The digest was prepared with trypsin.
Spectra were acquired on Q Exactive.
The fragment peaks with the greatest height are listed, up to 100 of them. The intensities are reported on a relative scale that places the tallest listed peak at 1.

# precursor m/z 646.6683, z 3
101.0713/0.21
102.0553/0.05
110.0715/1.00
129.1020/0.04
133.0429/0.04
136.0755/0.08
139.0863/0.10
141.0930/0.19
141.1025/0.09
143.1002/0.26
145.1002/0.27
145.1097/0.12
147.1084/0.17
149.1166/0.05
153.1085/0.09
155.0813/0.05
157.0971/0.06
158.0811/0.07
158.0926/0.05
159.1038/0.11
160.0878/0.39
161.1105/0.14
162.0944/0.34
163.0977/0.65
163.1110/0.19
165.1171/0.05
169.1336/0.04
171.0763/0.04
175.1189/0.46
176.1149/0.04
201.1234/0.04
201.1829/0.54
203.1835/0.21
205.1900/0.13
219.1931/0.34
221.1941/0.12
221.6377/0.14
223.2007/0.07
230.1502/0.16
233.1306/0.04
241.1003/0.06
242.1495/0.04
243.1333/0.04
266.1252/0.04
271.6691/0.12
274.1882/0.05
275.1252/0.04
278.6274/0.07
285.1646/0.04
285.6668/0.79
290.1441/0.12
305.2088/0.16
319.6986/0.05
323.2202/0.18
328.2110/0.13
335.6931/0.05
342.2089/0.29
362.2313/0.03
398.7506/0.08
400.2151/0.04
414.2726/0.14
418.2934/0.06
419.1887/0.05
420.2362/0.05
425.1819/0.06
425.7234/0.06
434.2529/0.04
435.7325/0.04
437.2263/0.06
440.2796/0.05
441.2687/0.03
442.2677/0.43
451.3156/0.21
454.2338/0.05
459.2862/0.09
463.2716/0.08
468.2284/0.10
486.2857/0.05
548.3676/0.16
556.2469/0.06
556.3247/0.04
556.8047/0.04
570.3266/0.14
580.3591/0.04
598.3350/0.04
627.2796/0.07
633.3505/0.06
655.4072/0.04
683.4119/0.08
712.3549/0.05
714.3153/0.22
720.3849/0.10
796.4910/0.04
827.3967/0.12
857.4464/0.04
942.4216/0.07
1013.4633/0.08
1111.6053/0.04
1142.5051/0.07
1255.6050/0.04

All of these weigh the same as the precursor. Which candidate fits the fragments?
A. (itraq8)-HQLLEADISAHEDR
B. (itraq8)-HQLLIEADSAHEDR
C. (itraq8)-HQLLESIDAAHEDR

Candidate A: (itraq8)-HQLLEADISAHEDR. Matched fragment ions of the b and y series: 22 for A, 17 for B and 18 for C.

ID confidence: almost certain, 99%
Assigned peaks:
| m/z | ion |
|---|---|
| 101.0713 | imm(Q) |
| 102.0553 | imm(E) |
| 110.0715 | imm(H) |
| 158.0926 | y1-NH3 |
| 175.1189 | y1 |
| 221.6377 | b1++ |
| 278.6274 | y4++ |
| 285.6668 | b2++ |
| 290.1441 | y2 |
| 305.2088 | whole tag |
| 342.2089 | b3++ |
| 398.7506 | b4++ |
| 414.2726 | a1 |
| 419.1887 | y3 |
| 442.2677 | b1 |
| 463.2716 | b5++ |
| 556.2469 | y4 |
| 570.3266 | b2 |
| 627.2796 | y5 |
| 655.4072 | a3 |
| 683.4119 | b3 |
| 714.3153 | y6 |
| 796.4910 | b4 |
| 827.3967 | y7 |
| 942.4216 | y8 |
| 1013.4633 | y9 |
| 1111.6053 | b7 |
| 1142.5051 | y10 |
| 1255.6050 | y11 |